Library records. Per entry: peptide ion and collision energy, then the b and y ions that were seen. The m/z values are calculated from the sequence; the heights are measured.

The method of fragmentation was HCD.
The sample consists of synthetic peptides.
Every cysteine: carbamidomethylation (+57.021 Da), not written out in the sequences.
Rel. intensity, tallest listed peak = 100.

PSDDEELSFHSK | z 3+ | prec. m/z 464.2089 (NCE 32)
147.1128 17 <y1>
185.0921 16 <b2>
186.1055 1 <y3++>
234.1448 22 <y2>
259.6397 4 <y4++>
300.1190 20 <b3>
303.1557 13 <y5++>
359.6978 7 <y6++>
371.2037 41 <y3>
415.1460 62 <b4>
518.2722 26 <y4>
544.1885 52 <b5>
603.7673 2 <y10++>
605.3042 100 <y5>
647.2833 3 <y11++>
673.2311 42 <b6>
718.3882 32 <y6>
786.3152 2 <b7>
847.4308 8 <y7>
976.4734 2 <y8>
1091.5004 3 <y9>

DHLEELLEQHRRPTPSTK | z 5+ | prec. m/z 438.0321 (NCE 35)
147.1128 25 <y1>
248.1605 6 <y2>
253.0931 70 <b2>
366.1772 40 <b3>
403.2267 8 <y10+++>
432.2453 4 <y4>
446.2408 46 <y11+++>
483.9355 100 <y12+++>
495.2198 27 <b4>
521.6302 21 <y13+++>
540.3071 2 <y9++>
564.6444 2 <y14+++>
604.3364 4 <y10++>
624.2624 26 <b5>
630.3457 8 <y6>
668.8577 4 <y11++>
725.3997 3 <y12++>
737.3464 3 <b6>

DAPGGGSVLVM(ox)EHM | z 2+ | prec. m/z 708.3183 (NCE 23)
150.0583 1 <y1>
563.1953 3 <y4>
615.2863 100 <y12++>
650.8049 1 <y13++>
662.2637 3 <y5>
775.3477 3 <y6>
874.4161 2 <y7>
961.4482 1 <y8>
1018.4696 2 <y9>
1075.4911 2 <y10>
1132.5126 2 <y11>
1229.5653 1 <y12>

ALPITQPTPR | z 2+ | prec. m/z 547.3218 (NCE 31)
185.1284 8 <b2>
272.1717 2 <y2>
282.1812 3 <b3>
350.1928 2 <y6++>
373.2194 1 <y3>
455.2613 100 <y8++>
470.2722 41 <y4>
598.3307 14 <y5>
699.3784 83 <y6>
812.4625 14 <y7>
909.5153 44 <y8>

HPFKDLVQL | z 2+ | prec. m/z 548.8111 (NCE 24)
132.1019 6 <y1>
235.1190 41 <b2>
260.1605 48 <y2>
359.2289 4 <y3>
419.2345 5 <b7++>
480.2816 100 <y8++>
483.2638 88 <b8++>
625.3093 3 <b5>
715.4349 4 <y6>
738.3933 8 <b6>
837.4617 68 <b7>
862.5033 33 <y7>
959.5560 90 <y8>
965.5203 4 <b8>

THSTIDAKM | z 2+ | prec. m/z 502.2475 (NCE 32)
150.0583 10 <y1>
239.1139 100 <b2>
278.1533 25 <y2>
326.1459 16 <b3>
349.1904 28 <y3>
427.1936 9 <b4>
427.7220 3 <b8++>
451.7237 14 <y8++>
464.2173 9 <y4>
540.2776 5 <b5>
655.3046 30 <b6>
678.3491 6 <y6>
726.3417 17 <b7>
765.3811 32 <y7>
854.4366 2 <b8>

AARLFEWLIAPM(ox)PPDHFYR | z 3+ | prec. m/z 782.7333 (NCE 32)
175.1190 5 <y1>
299.1826 2 <b3>
338.1823 3 <y2>
417.6983 6 <y6++>
437.7321 15 <b7++>
466.2247 56 <y7++>
485.2507 4 <y3>
494.2742 19 <b8++>
539.7424 7 <y8++>
550.8162 5 <b9++>
559.3351 2 <b5>
586.3348 2 <b10++>
588.2687 40 <y9++>
622.3096 29 <y4>
623.7873 12 <y10++>
688.3777 17 <b6>
737.3365 5 <y5>
834.3893 15 <y6>
874.4570 38 <b7>
931.4421 100 <y7>
987.5411 65 <b8>
1078.4774 6 <y8>
1100.6251 27 <b9>
1171.6622 55 <b10>
1175.5303 39 <y9>
1246.5674 8 <y10>
1359.6514 2 <y11>
1415.7504 2 <b12>

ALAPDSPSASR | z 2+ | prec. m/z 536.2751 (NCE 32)
175.1190 3 <y1>
185.1284 66 <b2>
256.1656 12 <b3>
259.1401 2 <y5++>
302.6561 2 <y6++>
333.1881 2 <y3>
408.6960 100 <y8++>
420.2201 4 <y4>
444.2145 25 <y9++>
517.2729 35 <y5>
604.3049 58 <y6>
719.3318 35 <y7>
816.3846 88 <y8>
887.4218 23 <y9>

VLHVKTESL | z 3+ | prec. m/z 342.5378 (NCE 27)
110.0706 11 <immonium H>
132.1019 100 <y1>
213.1598 8 <b2>
219.1339 10 <y2>
350.2187 35 <b3>
407.2269 32 <y7++>
447.7558 15 <b8++>
449.2871 7 <b4>
463.7689 32 <y8++>
577.3192 11 <y5>
676.3876 21 <y6>

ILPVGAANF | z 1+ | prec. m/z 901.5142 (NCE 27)
227.1754 5 <b2>
280.1292 4 <y2>
324.2282 6 <b3>
351.1663 2 <y3>
422.2034 2 <y4>
423.2966 3 <b4>
479.2249 8 <y5>
480.3181 4 <b5>
551.3552 12 <b6>
578.2933 2 <y6>
622.3923 12 <b7>
675.3461 100 <y7>
736.4352 4 <b8>
788.4301 4 <y8>

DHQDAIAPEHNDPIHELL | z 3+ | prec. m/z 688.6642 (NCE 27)
132.1019 43 <y1>
245.1860 18 <y2>
253.0931 100 <b2>
374.2286 4 <y3>
376.1721 4 <b7++>
381.1517 21 <b3>
496.1786 13 <b4>
511.2875 19 <y4>
544.2802 13 <y9++>
557.7493 12 <b10++>
614.7707 10 <b11++>
657.3279 27 <y11++>
672.2842 51 <b12++>
680.2998 27 <b6>
692.8464 7 <y12++>
720.8105 21 <b13++>
721.4243 17 <y6>
749.3884 8 <y13++>
751.3369 29 <b7>
777.3526 45 <b14++>
836.4512 6 <y7>
842.4205 11 <y15++>
845.8820 12 <b15++>
906.4498 15 <y16++>
950.4942 7 <y8>
977.4323 7 <b9>
1313.6484 8 <y11>

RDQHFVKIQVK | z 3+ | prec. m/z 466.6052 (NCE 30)
147.1128 34 <y1>
246.1812 14 <y2>
269.1300 61 <b4++>
272.1353 42 <b2>
308.2130 4 <y5++>
342.6642 64 <b5++>
357.7473 3 <y6++>
374.2398 9 <y3>
392.1985 20 <b6++>
400.1939 33 <b3>
431.2815 25 <y7++>
456.2459 14 <b7++>
487.3239 24 <y4>
499.8109 6 <y8++>
512.7880 20 <b8++>
537.2528 100 <b4>
563.8402 5 <y9++>
576.8173 30 <b9++>
615.4188 46 <y5>
626.3515 22 <b10++>
684.3212 13 <b5>
714.4872 47 <y6>
783.3896 18 <b6>
861.5557 15 <y7>
911.4846 3 <b7>
1024.5687 2 <b8>